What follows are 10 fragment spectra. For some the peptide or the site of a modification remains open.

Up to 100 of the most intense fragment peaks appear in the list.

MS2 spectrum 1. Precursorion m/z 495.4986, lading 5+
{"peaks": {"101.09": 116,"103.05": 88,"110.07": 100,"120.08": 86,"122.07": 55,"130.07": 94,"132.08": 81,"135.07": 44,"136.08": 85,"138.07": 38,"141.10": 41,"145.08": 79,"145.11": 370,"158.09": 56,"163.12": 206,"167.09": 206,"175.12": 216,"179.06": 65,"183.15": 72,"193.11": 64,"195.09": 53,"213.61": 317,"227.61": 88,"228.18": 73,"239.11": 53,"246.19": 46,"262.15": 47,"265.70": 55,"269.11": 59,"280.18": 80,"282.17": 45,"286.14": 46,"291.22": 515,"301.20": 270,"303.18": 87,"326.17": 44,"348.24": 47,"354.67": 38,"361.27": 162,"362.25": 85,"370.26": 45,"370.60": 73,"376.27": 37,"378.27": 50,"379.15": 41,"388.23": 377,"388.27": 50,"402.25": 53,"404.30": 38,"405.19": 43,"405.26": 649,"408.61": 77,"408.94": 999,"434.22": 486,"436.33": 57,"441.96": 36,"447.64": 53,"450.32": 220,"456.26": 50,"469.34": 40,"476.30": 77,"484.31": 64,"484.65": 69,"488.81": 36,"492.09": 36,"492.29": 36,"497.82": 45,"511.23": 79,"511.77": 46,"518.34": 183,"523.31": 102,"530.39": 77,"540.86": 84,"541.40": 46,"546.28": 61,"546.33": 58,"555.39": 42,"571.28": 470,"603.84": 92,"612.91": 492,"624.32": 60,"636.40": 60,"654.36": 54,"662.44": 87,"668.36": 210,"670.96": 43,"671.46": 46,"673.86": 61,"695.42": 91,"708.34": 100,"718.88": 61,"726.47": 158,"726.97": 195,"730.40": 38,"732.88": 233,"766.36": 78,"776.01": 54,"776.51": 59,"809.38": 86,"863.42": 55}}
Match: [iTRAQ4plex]-LK[iTRAQ4plex]PK[iTRAQ4plex]PIDVQVITHHMQR selected as M+1 [99%]
Modifications: an iTRAQ 4-plex tag on the N-terminus, an iTRAQ 4-plex tag on K2 and an iTRAQ 4-plex tag on K4
Calculated monoisotopic mass: 2471.4524 Da
Matched intensity: 41%
Assignments: 408.94 -> b7^3+, 612.91 -> b7^2+, 434.22 -> y3, 571.28 -> y4, 145.11 -> cleaved tag, 450.32 -> b4^2+, 175.12 -> y1, 726.97 -> b9^2+ iso1, 726.47 -> b9^2+, 110.07 -> imm H, 708.34 -> y5, 695.42 -> PK[iTRAQ4plex]PID internal, 303.18 -> y2, 662.44 -> b8^2+, 809.38 -> y6, 530.39 -> b2, 370.60 -> b6^3+, 484.65 -> b9^3+, 776.51 -> b10^2+ iso1, 158.09 -> y1-17, 265.70 -> b2^2+, 776.01 -> b10^2+, 286.14 -> y4^2+, 326.17 -> PID internal, 405.19 -> y6^2+, 555.39 -> b6^2+, 354.67 -> y5^2+, 441.96 -> b8^3+

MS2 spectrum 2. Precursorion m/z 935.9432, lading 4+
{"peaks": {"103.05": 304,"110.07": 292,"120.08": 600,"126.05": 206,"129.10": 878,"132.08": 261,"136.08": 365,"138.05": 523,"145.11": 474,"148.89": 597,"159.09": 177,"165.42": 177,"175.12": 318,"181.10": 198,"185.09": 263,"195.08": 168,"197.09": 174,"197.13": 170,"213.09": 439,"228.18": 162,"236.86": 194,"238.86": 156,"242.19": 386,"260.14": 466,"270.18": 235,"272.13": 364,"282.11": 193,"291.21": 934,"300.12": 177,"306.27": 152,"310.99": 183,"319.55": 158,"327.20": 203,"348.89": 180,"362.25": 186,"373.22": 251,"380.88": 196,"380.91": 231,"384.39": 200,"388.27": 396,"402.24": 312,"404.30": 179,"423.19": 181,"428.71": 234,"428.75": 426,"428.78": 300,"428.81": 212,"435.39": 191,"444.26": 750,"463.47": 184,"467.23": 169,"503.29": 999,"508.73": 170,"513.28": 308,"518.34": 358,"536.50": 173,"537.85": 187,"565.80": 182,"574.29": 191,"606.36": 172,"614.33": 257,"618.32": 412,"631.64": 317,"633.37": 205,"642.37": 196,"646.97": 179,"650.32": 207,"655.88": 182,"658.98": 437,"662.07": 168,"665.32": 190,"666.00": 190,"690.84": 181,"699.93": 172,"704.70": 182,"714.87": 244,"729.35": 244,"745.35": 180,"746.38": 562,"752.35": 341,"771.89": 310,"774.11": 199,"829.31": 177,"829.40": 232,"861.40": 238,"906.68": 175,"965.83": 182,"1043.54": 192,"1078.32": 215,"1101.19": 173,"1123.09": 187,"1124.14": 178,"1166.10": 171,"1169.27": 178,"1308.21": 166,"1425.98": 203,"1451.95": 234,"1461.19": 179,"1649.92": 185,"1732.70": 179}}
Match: [iTRAQ4plex]-DIASTPHELYRN[Deamidated]DYATMLPDSTEIDQDTINR selected as M+1 [90%]
Modifications: an iTRAQ 4-plex tag on the N-terminus and deamidation on N12
Calculated monoisotopic mass: 3738.7441 Da
Matched intensity: 29%
Assignments: 503.29 -> y4, 444.26 -> b3, 746.38 -> y6, 145.11 -> cleaved tag, 260.14 -> b1, 618.32 -> y5, 136.08 -> imm Y, 272.13 -> y2-17, 752.35 -> y13^2+, 175.12 -> y1, 402.24 -> y3, 771.89 -> b12^2+, 513.28 -> b4-18, 110.07 -> imm H, 614.33 -> b5-18, 373.22 -> b2, 729.35 -> y6-17, 861.40 -> y7, 829.40 -> b13^2+, 282.11 -> PDS-18 internal, 300.12 -> PDS internal

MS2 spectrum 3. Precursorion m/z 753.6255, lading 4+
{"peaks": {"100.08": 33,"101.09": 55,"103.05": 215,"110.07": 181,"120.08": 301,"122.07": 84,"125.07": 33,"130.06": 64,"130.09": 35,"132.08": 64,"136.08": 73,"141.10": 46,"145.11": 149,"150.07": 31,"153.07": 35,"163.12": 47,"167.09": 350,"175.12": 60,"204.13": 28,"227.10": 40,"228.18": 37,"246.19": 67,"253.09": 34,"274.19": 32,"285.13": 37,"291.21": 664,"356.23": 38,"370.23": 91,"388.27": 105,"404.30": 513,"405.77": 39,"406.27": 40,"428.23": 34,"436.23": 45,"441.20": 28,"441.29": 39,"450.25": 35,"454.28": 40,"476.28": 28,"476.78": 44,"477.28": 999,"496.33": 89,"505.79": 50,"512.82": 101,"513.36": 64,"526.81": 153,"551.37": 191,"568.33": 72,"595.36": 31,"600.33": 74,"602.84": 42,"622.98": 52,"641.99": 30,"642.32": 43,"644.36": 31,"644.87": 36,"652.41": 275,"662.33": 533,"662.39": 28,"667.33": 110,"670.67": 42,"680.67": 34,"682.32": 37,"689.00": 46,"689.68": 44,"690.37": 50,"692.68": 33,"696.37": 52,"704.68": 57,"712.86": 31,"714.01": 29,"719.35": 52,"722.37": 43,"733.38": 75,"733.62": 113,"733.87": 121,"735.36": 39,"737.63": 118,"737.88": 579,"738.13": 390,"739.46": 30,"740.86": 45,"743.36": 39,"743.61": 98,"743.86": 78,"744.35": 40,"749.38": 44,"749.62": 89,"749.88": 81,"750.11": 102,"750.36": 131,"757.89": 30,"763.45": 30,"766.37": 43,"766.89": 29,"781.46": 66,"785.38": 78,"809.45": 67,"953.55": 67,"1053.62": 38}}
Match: [iTRAQ4plex]-LVRPEVDVM[Oxidation]C[Carbamidomethyl]TAFH[Carbamidomethyl]DNEETFLK[iTRAQ4plex] [50%]; alternatively [iTRAQ4plex]-LVRPEVDVM[Oxidation]C[Carbamidomethyl]TAFHDNE[Carbamidomethyl]ETFLK[iTRAQ4plex] [15%]; alternatively none of these [35%]
Too few site-determining ions to place the modification firmly.
Assignments under the best match: 477.28 -> b7^2+, 291.21 -> y1, 404.30 -> y2, 120.08 -> imm F, 652.41 -> y4, 551.37 -> y3, 110.07 -> imm H, 526.81 -> b8^2+, 145.11 -> cleaved tag, 737.63 -> precursor-64^4+, 667.33 -> y9^2+, 370.23 -> b5^2+, 496.33 -> b3-17, 600.33 -> b9^2+, 953.55 -> b7, 781.46 -> y5, 513.36 -> b3, 740.86 -> y10^2+, 749.38 -> precursor-17^4+, 744.35 -> b17^3+, 227.10 -> PE internal, 274.19 -> y1-17, 763.45 -> y5-18, 739.46 -> b5, 441.20 -> PEVD internal

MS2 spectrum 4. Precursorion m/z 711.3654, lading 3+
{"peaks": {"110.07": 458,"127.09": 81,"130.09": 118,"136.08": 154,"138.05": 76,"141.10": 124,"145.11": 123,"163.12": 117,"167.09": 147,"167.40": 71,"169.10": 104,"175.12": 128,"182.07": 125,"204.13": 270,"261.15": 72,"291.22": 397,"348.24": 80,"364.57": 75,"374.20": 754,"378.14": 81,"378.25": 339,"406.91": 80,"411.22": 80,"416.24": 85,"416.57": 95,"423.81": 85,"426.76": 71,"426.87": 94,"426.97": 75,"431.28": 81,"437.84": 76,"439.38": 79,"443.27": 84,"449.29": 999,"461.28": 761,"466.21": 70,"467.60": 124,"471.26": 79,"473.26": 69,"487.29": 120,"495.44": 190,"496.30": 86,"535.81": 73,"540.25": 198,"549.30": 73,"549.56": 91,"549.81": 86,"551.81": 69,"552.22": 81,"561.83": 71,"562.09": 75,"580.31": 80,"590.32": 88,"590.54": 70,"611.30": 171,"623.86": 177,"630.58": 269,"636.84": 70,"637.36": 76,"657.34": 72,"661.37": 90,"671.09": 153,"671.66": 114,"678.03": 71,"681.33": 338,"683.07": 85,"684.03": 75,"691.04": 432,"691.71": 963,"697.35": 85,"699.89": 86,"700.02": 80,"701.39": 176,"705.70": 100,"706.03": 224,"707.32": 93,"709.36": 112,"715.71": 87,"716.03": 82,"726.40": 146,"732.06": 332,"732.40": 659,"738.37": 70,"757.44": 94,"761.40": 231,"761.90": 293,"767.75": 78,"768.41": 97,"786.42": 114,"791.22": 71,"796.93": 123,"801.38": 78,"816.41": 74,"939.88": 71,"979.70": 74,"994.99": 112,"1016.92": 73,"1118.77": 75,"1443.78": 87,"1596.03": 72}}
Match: [iTRAQ4plex]-HEEAPGHRPTTNPN[Deamidated]ASK[iTRAQ4plex] [65%]; alternatively none of these [35%]
Assignments: 449.29 -> y3, 110.07 -> imm H, 291.22 -> y1, 378.25 -> y2, 761.90 -> y13^2+ iso1, 761.40 -> y13^2+, 706.03 -> precursor-17^3+ iso1, 540.25 -> b3, 611.30 -> b4, 796.93 -> y14^2+, 705.70 -> precursor-17^3+, 661.37 -> y5, 431.28 -> y3-18, 411.22 -> b2

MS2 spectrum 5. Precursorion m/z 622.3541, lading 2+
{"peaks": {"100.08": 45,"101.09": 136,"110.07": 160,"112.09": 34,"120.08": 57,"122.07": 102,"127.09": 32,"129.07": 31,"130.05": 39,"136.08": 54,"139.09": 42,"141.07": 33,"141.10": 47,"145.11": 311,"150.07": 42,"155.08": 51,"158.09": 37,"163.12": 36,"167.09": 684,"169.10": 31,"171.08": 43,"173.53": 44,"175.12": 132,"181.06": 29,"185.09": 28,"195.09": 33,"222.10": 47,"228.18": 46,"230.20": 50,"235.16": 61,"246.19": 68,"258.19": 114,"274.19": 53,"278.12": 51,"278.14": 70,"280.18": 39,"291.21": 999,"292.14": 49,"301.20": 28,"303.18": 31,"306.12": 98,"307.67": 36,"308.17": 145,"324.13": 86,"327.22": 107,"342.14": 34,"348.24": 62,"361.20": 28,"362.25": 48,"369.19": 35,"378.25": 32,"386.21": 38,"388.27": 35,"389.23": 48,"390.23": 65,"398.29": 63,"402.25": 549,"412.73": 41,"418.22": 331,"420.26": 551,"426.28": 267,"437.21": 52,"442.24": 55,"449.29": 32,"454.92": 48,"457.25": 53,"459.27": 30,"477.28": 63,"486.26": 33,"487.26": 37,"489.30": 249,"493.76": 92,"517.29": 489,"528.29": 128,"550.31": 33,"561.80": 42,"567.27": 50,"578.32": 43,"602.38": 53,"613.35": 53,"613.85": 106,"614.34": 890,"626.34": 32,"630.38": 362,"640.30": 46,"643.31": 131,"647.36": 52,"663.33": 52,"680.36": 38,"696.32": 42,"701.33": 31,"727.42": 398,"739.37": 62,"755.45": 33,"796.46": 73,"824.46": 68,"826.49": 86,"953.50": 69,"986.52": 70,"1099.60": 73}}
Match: [iTRAQ4plex]-LC[Carbamidomethyl]VLH[Carbamidomethyl]EK[iTRAQ4plex] [75%]; alternatively none of these [25%]
Assignments: 291.21 -> y1, 614.34 -> y3, 420.26 -> y2, 402.25 -> y2-18, 517.29 -> b3, 727.42 -> y4, 630.38 -> b4, 418.22 -> b2, 145.11 -> cleaved tag, 489.30 -> a3, 110.07 -> imm H, 308.17 -> LH[Carbamidomethyl] internal, 258.19 -> b1, 306.12 -> H[Carbamidomethyl]E-18 internal, 493.76 -> y6^2+, 826.49 -> y5, 324.13 -> H[Carbamidomethyl]E internal, 796.46 -> a5, 986.52 -> y6, 953.50 -> b6, 824.46 -> b5, 390.23 -> a2, 613.35 -> precursor-18^2+, 602.38 -> a4, 274.19 -> y1-17, 437.21 -> LH[Carbamidomethyl]E internal, 567.27 -> C[Carbamidomethyl]VLH[Carbamidomethyl] internal, 230.20 -> a1, 412.73 -> b5^2+, 280.18 -> LH[Carbamidomethyl]-28 internal

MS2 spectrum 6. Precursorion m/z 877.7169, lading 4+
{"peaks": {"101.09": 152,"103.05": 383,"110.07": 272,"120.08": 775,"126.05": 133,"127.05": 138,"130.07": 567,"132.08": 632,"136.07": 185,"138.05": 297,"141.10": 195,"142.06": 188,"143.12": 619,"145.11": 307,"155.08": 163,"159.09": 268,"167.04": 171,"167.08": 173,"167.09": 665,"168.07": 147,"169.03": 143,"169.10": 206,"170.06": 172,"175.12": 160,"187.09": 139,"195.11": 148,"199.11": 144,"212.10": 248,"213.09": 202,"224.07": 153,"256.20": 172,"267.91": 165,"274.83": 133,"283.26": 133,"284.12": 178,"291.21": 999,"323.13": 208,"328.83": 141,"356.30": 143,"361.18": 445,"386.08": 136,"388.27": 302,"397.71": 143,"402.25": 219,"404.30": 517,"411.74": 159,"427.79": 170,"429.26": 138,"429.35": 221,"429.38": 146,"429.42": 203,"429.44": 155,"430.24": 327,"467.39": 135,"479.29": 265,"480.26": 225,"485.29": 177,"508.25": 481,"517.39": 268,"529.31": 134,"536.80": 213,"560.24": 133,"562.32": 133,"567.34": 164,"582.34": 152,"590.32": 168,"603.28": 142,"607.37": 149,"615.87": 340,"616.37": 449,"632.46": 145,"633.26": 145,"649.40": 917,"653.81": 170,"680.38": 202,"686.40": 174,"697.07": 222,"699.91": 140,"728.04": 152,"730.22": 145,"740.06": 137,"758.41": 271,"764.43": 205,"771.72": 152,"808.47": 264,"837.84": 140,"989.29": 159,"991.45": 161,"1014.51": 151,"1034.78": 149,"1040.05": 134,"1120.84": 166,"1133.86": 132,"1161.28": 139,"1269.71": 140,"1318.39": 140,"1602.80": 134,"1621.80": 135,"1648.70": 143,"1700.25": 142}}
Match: [iTRAQ4plex]-SEFPESWLWNVEDLK[iTRAQ4plex]EPPK[iTRAQ4plex]N[Deamidated]GISTK[iTRAQ4plex] [90%]
Modifications: an iTRAQ 4-plex tag on the N-terminus, an iTRAQ 4-plex tag on K15, an iTRAQ 4-plex tag on K19, deamidation on N20 and an iTRAQ 4-plex tag on K25
Calculated monoisotopic mass: 3506.8421 Da
Precursor mass error: -1.0 ppm
Matched intensity: 27%
Assignments: 291.21 -> y1, 649.40 -> y5, 120.08 -> imm F, 508.25 -> b3, 616.37 -> y9^2+ iso1, 361.18 -> b2, 615.87 -> y9^2+, 145.11 -> cleaved tag, 159.09 -> imm W, 479.29 -> y3, 480.26 -> a3, 764.43 -> y6, 680.38 -> y10^2+, 567.34 -> y8^2+, 582.34 -> PPK[iTRAQ4plex]N[Deamidated] internal

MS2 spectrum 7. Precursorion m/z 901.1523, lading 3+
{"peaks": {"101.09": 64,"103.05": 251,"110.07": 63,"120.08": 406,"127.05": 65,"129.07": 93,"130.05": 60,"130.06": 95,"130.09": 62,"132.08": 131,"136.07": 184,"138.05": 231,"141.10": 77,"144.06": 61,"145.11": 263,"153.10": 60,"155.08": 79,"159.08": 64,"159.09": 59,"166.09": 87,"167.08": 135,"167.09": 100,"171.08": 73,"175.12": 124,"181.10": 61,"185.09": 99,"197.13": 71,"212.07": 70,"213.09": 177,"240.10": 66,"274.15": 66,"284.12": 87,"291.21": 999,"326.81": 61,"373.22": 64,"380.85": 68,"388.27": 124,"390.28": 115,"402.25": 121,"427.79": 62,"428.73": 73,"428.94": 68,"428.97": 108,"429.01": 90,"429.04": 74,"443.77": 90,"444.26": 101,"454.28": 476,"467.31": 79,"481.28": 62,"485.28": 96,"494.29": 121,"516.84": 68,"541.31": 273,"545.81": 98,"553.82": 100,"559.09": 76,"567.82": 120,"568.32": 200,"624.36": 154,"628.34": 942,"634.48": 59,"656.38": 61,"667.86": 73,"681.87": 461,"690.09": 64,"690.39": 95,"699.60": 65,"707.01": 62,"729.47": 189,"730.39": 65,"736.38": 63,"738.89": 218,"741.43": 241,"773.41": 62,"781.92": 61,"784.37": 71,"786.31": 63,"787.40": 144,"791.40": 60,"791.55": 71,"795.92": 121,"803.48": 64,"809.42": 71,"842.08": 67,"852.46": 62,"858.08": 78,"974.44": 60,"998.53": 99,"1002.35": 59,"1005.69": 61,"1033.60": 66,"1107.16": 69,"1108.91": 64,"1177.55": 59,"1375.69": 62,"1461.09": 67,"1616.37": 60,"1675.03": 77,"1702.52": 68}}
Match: [iTRAQ4plex]-SK[iTRAQ4plex]E[Carbamidomethyl]LTTEIDNNIEQISSYK[iTRAQ4plex] [40%]; alternatively none of these [60%]
Assignments: 291.21 -> y1, 628.34 -> y4, 454.28 -> y2, 681.87 -> b9^2+, 541.31 -> y3, 145.11 -> cleaved tag, 741.43 -> y5, 738.89 -> b10^2+, 136.07 -> imm Y, 624.36 -> b8^2+, 787.40 -> b11-17^2+, 795.92 -> b11^2+, 402.25 -> b4^2+, 494.29 -> b6-18^2+, 567.82 -> b7^2+, 444.26 -> b5-17^2+, 998.53 -> y7, 443.77 -> b5-18^2+, 730.39 -> b10-17^2+, 803.48 -> b4, 852.46 -> b12^2+

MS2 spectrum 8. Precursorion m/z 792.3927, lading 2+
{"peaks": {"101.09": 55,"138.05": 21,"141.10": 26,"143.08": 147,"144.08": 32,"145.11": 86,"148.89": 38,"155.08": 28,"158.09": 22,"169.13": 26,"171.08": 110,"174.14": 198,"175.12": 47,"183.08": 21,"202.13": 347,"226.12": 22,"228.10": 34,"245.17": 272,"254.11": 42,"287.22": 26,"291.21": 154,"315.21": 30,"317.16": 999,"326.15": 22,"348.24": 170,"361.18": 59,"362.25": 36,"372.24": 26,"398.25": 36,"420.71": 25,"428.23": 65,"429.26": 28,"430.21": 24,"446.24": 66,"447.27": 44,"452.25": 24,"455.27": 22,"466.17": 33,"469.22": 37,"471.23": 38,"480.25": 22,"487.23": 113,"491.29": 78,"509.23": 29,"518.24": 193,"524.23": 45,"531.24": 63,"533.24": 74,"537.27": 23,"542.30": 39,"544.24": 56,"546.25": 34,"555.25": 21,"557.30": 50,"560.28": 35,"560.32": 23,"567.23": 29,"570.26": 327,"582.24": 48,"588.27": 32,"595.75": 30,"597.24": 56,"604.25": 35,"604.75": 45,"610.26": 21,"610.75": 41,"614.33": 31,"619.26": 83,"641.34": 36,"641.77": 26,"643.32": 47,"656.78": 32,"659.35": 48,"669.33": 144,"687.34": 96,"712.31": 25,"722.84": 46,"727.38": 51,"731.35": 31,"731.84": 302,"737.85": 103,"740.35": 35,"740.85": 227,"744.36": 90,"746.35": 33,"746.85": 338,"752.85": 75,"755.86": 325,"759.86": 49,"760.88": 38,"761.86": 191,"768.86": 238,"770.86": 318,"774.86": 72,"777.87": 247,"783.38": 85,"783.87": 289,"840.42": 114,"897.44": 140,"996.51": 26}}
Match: [iTRAQ4plex]-GDP[Oxidation]GTVGP[Oxidation]P[Oxidation]GPVGER [90%]
Modifications: an iTRAQ 4-plex tag on the N-terminus, oxidation on P3, oxidation on P8 and oxidation on P9
Calculated monoisotopic mass: 1582.7709 Da
Precursor mass error: -0.0 ppm
Matched intensity: 39%
Assignments: 317.16 -> b2, 202.13 -> b1, 570.26 -> b5-18, 783.87 -> precursor-17^2+, 174.14 -> a1, 669.33 -> b6-18, 897.44 -> y9, 840.42 -> y8, 487.23 -> b4, 687.34 -> b6, 744.36 -> b7, 145.11 -> cleaved tag, 783.38 -> precursor-18^2+, 361.18 -> y3, 727.38 -> y7, 557.30 -> y5, 659.35 -> a6, 175.12 -> y1, 469.22 -> b4-18, 560.28 -> a5, 588.27 -> b5, 614.33 -> y6, 996.51 -> y10, 420.71 -> y8^2+, 430.21 -> b3, 537.27 -> P[Oxidation]P[Oxidation]GPVG internal, 480.25 -> P[Oxidation]P[Oxidation]GPV internal, 158.09 -> y1-17

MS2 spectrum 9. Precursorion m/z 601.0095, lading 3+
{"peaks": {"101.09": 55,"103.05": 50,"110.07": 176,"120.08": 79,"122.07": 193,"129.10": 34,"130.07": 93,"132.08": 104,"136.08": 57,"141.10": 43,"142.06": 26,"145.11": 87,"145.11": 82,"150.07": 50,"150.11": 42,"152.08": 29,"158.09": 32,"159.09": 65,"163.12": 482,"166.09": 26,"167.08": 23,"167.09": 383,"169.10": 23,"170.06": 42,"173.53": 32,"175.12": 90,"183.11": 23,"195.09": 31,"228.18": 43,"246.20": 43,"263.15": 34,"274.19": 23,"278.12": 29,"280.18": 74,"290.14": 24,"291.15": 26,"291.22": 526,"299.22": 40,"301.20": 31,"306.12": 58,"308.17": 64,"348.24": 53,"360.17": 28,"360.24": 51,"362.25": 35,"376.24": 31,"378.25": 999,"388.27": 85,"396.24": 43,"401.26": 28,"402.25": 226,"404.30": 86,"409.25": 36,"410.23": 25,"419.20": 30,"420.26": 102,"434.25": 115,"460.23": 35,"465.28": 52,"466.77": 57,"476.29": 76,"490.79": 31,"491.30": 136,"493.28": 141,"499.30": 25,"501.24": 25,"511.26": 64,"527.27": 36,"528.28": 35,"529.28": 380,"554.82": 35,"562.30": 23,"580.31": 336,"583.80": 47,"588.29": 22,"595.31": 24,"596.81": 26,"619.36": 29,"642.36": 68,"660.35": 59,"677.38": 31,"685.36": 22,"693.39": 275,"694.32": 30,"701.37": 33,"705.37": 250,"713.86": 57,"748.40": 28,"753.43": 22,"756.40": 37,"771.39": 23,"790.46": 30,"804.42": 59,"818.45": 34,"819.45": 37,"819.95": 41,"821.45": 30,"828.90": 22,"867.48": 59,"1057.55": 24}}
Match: [iTRAQ4plex]-H[Carbamidomethyl]ISTLNIQLSDSK[iTRAQ4plex] [35%]; alternatively none of these [65%]
Assignments: 378.25 -> y2, 291.22 -> y1, 580.31 -> y4, 693.39 -> y5, 110.07 -> imm H, 493.28 -> y3, 434.25 -> b6^2+, 804.42 -> y6-17, 867.48 -> b6, 360.24 -> y2-18, 554.82 -> b8^2+, 490.79 -> b7^2+, 821.45 -> y6, 274.19 -> y1-17, 562.30 -> y4-18

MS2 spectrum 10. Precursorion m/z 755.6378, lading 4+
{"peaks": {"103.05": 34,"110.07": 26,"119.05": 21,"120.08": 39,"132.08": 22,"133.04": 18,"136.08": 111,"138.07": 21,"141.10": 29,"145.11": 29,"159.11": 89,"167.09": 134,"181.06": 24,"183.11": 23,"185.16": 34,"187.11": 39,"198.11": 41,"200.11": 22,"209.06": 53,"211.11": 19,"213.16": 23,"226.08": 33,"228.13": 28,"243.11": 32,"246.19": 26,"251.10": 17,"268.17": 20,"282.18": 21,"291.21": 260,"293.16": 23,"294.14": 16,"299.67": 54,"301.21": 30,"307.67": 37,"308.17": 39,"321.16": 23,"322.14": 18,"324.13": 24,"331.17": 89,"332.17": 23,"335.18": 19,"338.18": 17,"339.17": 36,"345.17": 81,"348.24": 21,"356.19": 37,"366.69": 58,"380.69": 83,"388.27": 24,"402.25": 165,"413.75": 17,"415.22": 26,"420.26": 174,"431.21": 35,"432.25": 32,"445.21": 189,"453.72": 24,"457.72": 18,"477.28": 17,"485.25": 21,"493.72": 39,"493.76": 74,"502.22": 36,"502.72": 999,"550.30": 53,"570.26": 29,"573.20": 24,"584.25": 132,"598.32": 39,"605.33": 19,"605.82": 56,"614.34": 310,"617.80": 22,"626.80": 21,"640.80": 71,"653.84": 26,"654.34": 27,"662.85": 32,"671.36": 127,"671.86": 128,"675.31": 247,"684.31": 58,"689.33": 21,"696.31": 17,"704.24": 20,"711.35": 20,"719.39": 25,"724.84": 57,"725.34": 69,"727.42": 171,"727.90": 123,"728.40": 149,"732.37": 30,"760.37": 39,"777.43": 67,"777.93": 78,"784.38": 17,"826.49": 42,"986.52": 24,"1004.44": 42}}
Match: [iTRAQ4plex]-RMPC[Carbamidomethyl]AEDYLSVVLNQLC[Carbamidomethyl]VLH[Carbamidomethyl]EK[iTRAQ4plex] [70%]; alternatively none of these [30%]
Assignments: 502.72 -> b7^2+, 614.34 -> y3, 291.21 -> y1, 675.31 -> b10-18^2+, 445.21 -> b6^2+, 420.26 -> y2, 727.42 -> y4, 402.25 -> y2-18, 728.40 -> y10^2+ iso1, 584.25 -> b8^2+, 671.86 -> y9^2+ iso1, 671.36 -> y9^2+, 727.90 -> y10^2+, 136.08 -> imm Y, 159.11 -> SV-28 internal, 380.69 -> b5^2+, 345.17 -> b4^2+, 777.93 -> y11^2+ iso1, 493.76 -> y6^2+, 640.80 -> b9^2+, 725.34 -> b11-18^2+ iso1, 777.43 -> y11^2+, 684.31 -> b10^2+, 724.84 -> b11-18^2+, 605.82 -> y8-17^2+, 550.30 -> y7^2+, 1004.44 -> b7, 826.49 -> y5, 187.11 -> SV internal, 760.37 -> b5, 493.72 -> b7-18^2+, 308.17 -> LH[Carbamidomethyl] internal, 356.19 -> LNQ internal, 307.67 -> y3^2+, 185.16 -> VL-28 internal, 243.11 -> NQ internal, 432.25 -> b2, 662.85 -> y9-17^2+, 732.37 -> a5, 301.21 -> b1, 145.11 -> cleaved tag, 228.13 -> LN internal, 110.07 -> imm H, 415.22 -> b2-17, 719.39 -> y10-17^2+, 573.20 -> PC[Carbamidomethyl]AED internal, 324.13 -> H[Carbamidomethyl]E internal, 986.52 -> y6, 213.16 -> VL internal, 485.25 -> y6-17^2+, 689.33 -> b4, 605.33 -> y8-18^2+, 133.04 -> imm C(cam), 413.75 -> y5^2+

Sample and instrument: Species sampled: Homo sapiens. The study examines the proteomic basis of intracranial aneurysm formation, rupture and subsequent cerebral vasospasm. Pooled brain vessel tissue and serum from three patient subgroups with intracranial aneurysm and a control group without cerebrovascular disorder were compared by iTRAQ labelling, with each run holding all four groups. The peptides come from proteins digested with trypsin. Mass spectrometer: LTQ Orbitrap. Fragmentation method: HCD.